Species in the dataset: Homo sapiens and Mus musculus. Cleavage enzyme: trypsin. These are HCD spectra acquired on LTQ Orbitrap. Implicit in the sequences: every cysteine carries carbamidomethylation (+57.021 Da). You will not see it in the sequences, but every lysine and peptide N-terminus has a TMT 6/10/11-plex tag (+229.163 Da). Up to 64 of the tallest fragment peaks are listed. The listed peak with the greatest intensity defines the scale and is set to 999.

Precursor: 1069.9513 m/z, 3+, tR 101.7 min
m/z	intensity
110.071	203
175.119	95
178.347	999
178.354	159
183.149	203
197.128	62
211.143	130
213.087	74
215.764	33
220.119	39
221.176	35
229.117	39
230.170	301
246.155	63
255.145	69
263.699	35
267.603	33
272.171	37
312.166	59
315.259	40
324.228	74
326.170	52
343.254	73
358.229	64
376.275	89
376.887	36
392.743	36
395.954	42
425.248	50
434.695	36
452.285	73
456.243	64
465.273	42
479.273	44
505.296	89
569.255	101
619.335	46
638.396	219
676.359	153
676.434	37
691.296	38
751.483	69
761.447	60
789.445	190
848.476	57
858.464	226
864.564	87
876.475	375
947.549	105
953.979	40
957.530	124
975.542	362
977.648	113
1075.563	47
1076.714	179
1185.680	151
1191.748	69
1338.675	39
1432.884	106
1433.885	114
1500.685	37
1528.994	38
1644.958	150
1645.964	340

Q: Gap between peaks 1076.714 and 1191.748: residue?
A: The observed gap, 115.034, agrees with the residue mass of aspartate (D), 115.027.

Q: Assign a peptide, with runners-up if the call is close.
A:
1. QFNGLSVPILQHPDLQDVLLIPVIGPR	99%

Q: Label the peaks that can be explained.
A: y1 +R (175.12); y2 +P (272.17); y6 (638.40); y7 +I (751.48); y8 +L (864.56); y9 +L (977.65); y10 +V (1076.71); y11 +D (1191.75); y13 +LQ (1432.88); y15 +PD (1644.96); b1 +Q (358.23); b2 +F (505.30); b3 +N (619.34); b4 +G (676.36); b5 +L (789.45); b6 +S (876.48); b7 +V (975.54); b9 +PI (1185.68); y2-NH3 (255.15); y3-NH3 (312.17); y4-NH3 (425.25); b6-H2O (858.46); b7-H2O (957.53); a5 (761.45); a6 (848.48); a7 (947.55); int PI-CO (183.15); int VP (197.13); int PI (211.14); int PD (213.09); int DL (229.12); int PIL (324.23); int PDL (326.17); int PILQ (452.29); int LQDV (456.24); int PDLQD (569.26); imm. H (110.07); tag ion (230.17); y13 isotope (1433.89)

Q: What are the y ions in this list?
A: y1, y2, y6, y7, y8, y9, y10, y11, y13 and y15.